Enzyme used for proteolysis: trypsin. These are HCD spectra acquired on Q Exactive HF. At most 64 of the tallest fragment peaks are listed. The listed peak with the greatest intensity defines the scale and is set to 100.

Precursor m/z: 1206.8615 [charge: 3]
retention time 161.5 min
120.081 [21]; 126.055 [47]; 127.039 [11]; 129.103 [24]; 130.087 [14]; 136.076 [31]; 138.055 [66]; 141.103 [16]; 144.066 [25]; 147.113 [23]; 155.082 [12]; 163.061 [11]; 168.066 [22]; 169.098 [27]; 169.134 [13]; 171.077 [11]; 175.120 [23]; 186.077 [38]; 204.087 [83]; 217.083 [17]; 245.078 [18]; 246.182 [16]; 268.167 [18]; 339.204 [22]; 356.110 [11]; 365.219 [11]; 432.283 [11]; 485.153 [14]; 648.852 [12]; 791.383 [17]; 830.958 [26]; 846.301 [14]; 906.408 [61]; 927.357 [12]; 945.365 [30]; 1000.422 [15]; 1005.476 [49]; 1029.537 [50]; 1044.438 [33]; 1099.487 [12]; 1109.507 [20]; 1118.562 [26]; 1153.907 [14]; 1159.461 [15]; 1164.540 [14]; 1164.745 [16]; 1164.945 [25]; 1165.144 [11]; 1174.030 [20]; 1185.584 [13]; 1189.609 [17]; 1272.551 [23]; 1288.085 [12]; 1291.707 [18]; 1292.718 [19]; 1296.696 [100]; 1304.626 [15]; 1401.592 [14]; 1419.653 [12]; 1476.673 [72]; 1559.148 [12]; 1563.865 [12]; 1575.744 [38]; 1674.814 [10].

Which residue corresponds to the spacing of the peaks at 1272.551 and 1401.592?
The observed gap, 129.041, agrees with the residue mass of glutamate (E), 129.043.

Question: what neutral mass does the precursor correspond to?
The neutral mass is 3617.563 Da, from (m/z − 1.00728) × 3.

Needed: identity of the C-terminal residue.
K, lysine.

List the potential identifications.
EEDELDDVVDIEGEDNQVVGDDALVDDDESVVK (very strong)

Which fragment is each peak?
ion	m/z
y1-H2O	129.103
y1-NH3	130.087
y1	147.113
y2	246.182
b3-H2O	356.110
y4	432.283
b4-H2O	485.153
y7	791.383
b7	846.301
y8	906.408
b8-H2O	927.357
b8	945.365
y9	1005.476
b9	1044.438
y21²⁺	1109.507
y10	1118.562
b10	1159.461
y22²⁺	1174.030
y11	1189.609
b11	1272.551
y24²⁺	1288.085
y12	1304.626
b12	1401.592
y13	1419.653
y14	1476.673
y15	1575.744
y16	1674.814

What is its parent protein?
Translocon-associated protein subunit alpha (778461, A0A8R2QW39), residues 28 to 60.

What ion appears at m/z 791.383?
Ion y7 is the peak at m/z 791.383: the last 7 residues (DDESVVK), charge 1+.

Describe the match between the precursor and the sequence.
The m/z calculates to 1206.8657, so the error is -3.5 ppm.

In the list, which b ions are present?
b7, b8, b9, b10, b11 and b12.